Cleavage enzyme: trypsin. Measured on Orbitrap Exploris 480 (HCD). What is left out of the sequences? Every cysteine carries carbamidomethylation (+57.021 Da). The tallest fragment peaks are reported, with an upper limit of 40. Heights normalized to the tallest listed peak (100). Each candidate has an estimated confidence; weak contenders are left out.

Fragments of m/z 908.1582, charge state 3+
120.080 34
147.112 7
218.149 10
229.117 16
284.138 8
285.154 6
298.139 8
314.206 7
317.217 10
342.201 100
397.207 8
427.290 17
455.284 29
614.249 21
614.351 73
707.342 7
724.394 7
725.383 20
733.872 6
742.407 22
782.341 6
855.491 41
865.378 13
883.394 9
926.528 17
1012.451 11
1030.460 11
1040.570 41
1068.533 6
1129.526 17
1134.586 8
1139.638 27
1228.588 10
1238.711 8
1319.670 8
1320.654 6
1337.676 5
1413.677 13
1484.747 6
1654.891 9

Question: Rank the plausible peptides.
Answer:
- IDIIPWSQDPATFVVNALQPAEVAK | 0.99

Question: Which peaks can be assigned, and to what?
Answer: [(342.201, "b3"), (614.351, "y6"), (1040.570, "y10"), (855.491, "y8"), (120.080, "F immonium"), (455.284, "b4"), (1139.638, "y11"), (742.407, "y7"), (725.383, "y7-NH3"), (427.290, "a4"), (926.528, "y9"), (229.117, "b2"), (218.149, "y2"), (317.217, "y3"), (397.207, "int. PAEV"), (284.138, "int. PW"), (1238.711, "y12"), (1319.670, "b12-H2O"), (298.139, "int. PAE"), (1134.586, "y21(2+)"), (314.206, "a3"), (724.394, "y7-H2O"), (147.112, "y1"), (285.154, "int. VNA"), (1320.654, "b12-NH3"), (1484.747, "b13"), (1068.533, "b9"), (1337.676, "b12")]